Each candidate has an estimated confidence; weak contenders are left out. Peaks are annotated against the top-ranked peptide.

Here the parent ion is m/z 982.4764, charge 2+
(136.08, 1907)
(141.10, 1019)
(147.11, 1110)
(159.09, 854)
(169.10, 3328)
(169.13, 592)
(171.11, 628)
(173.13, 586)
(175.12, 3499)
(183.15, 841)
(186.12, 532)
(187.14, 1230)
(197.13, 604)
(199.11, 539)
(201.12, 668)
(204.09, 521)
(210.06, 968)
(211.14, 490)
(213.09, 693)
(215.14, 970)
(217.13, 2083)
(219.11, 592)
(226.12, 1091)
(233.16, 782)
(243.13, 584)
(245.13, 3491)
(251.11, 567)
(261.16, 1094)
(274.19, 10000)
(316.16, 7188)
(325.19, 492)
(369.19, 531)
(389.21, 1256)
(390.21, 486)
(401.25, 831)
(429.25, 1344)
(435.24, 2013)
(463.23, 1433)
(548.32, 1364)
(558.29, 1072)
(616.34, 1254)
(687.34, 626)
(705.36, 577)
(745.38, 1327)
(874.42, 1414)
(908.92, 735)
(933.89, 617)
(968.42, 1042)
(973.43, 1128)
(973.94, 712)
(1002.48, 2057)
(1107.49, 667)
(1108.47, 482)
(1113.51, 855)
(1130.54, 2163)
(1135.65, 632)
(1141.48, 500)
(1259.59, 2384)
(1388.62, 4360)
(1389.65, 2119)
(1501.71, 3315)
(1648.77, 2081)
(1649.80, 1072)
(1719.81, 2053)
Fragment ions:
m/z 175.12: y1
m/z 274.19: y2
m/z 389.21: y3
m/z 616.34: y5
m/z 745.38: y6
m/z 874.42: y7
m/z 1002.48: y8
m/z 1130.54: y9
m/z 1259.59: y10
m/z 1388.62: y11
m/z 1501.71: y12
m/z 1648.77: y13
m/z 1719.81: y14
m/z 245.13: b2
m/z 316.16: b3
m/z 463.23: b4
m/z 705.36: b6
m/z 1113.51: y9-NH3
m/z 217.13: a2
m/z 435.24: a4
m/z 141.10: int PA-CO
m/z 169.10: int PA
m/z 215.14: int LE-CO
m/z 219.11: int AF
m/z 233.16: int FL-CO
m/z 243.13: int LE
m/z 261.16: int FL
m/z 429.25: int PAFL
m/z 558.29: int PAFLE
m/z 687.34: int PAFLEE
Possible identities: {"FPAFLEEQQEEQVDVR": 0.99}
Mods: none
Calculated mass: 1962.9323 Da
Share of listed intensity explained: 70%
Bonds covered: 13 of 15
Source protein: dolichyl-P-Man:Man5GlcNAc2-PP-dolichol alpha-1,3-mannosyltransferase (algn-3, E5QCI3)
Residues: 449-464

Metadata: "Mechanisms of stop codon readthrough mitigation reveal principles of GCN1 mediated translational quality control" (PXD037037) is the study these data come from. Species listed for the study: Caenorhabditis elegans and Homo sapiens. Enzyme used for proteolysis: trypsin. How were the spectra acquired? On Q Exactive HF, using HCD.